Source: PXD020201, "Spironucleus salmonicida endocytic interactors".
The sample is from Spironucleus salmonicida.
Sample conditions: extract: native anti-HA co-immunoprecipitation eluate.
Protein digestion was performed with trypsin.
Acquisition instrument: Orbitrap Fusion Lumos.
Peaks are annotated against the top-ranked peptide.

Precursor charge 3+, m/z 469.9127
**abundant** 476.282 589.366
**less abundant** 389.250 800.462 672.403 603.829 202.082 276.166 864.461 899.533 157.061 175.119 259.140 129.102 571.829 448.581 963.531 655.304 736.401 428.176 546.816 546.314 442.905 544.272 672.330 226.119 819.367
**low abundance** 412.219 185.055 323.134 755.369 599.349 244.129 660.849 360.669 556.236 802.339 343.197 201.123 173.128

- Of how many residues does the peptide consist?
  Residue count: 12.

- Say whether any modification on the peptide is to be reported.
  Yes. To report: oxidation on M7.

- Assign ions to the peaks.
  173.13 -> IS-CO internal; 175.12 -> y1; 185.06 -> b2-NH3; 201.12 -> IS internal; 202.08 -> b2; 244.13 -> DK internal; 259.14 -> y2-NH3; 276.17 -> y2; 343.20 -> DKV internal; 389.25 -> y3; 428.18 -> b4-NH3; 448.58 -> parent-CH4SO³⁺; 476.28 -> y4; 544.27 -> b5; 546.31 -> y9²⁺; 546.82 -> y9²⁺ isotope; 571.83 -> y10-CH4SO²⁺; 589.37 -> y5; 603.83 -> y10²⁺; 655.30 -> b6-NH3; 660.85 -> y11²⁺; 672.33 -> b6; 672.40 -> y6-CH4SO; 736.40 -> y6; 755.37 -> b7-CH4SO; 800.46 -> y7-CH4SO; 802.34 -> b7-NH3; 819.37 -> b7; 864.46 -> y7; 899.53 -> y8-CH4SO; 963.53 -> y8

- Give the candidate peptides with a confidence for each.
  SNDKVQM(+15.99)ISITR
Reliability: 99%

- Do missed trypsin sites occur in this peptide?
  Number missed: 1, directly after K4.

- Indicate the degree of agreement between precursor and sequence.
  Compared with the calculated m/z (469.9135), the error amounts to -1.8 ppm.

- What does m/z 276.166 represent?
  The peak at m/z 276.166 is y2: the last 2 residues (TR), charge 1+.